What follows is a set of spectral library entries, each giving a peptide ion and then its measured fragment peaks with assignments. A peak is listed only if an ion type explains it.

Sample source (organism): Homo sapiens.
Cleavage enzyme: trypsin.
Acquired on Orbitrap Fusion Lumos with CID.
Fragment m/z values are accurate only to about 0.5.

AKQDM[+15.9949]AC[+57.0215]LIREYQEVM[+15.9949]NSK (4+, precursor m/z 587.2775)
411.38[32%] b7^2
467.90[28%] b8^2
495.19[62%] y4
524.48[36%] b9^2
542.18[100%] b13^3
594.40[24%] y5
707.02[60%] y11^2
723.41[78%] y6
724.57[27%] y6 isotope
748.35[28%] b12^2
763.79[67%] y12^2
812.60[51%] b13^2
877.11[72%] b14^2
Assignment confidence: secure, 98%